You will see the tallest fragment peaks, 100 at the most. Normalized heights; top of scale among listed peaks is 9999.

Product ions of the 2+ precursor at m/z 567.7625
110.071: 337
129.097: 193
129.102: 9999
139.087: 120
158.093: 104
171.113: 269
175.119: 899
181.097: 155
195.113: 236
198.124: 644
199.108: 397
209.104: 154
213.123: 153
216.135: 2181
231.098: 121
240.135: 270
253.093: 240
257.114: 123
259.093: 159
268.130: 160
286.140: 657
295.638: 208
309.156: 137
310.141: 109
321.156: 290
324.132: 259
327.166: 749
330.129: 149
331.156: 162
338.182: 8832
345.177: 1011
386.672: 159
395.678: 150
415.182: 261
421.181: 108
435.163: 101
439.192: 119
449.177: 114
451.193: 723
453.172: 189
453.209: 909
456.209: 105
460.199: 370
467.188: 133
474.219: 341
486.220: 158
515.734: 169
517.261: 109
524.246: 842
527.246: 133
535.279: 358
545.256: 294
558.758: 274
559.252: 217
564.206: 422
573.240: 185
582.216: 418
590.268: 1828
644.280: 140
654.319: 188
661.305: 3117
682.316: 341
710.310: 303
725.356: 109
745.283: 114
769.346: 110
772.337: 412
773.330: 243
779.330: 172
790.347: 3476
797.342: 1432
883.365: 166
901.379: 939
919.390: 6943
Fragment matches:
* 110.071 = imm(H)
* 158.093 = y_1-NH3
* 175.119 = y_1
* 198.124 = b_2-H2O
* 199.108 = b_2-NH3
* 209.104 = internal AH
* 216.135 = b_2
* 231.098 = internal EE-CO
* 253.093 = internal HD
* 259.093 = internal EE
* 295.638 = y_4++
* 321.156 = y_2-NH3
* 324.132 = internal AHD
* 327.166 = b_3-H2O
* 330.129 = internal EEA
* 331.156 = y_5++
* 338.182 = y_2
* 345.177 = b_3
* 386.672 = y_6-H2O++
* 395.678 = y_6++
* 451.193 = y_7-H2O++
* 453.172 = internal EAHD
* 453.209 = y_3
* 456.209 = b_4-H2O
* 460.199 = y_7++
* 467.188 = internal EEAH
* 474.219 = b_4
* 515.734 = y_8-NH3++
* 517.261 = a_5
* 524.246 = y_8++
* 527.246 = b_5-H2O
* 545.256 = b_5
* 558.758 = prec-H2O++
* 559.252 = prec-NH3++
* 573.240 = y_4-NH3
* 590.268 = y_4
* 644.280 = y_5-NH3
* 654.319 = a_6
* 661.305 = y_5
* 682.316 = b_6
* 769.346 = a_7
* 772.337 = y_6-H2O
* 779.330 = b_7-H2O
* 790.347 = y_6
* 797.342 = b_7
* 901.379 = y_7-H2O
* 919.390 = y_7
Peptide: SKEEAHDYR
Certainty: confident, 99%
Runners-up: none
Precursor error: +0.3 ppm | Explained intensity: 73% | Species: Dehalobacter restrictus | Order not fixed by the main ion series: none

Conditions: Digestion of the proteins employed trypsin. Recorded with HCD fragmentation (instrument: Orbitrap Exploris 480).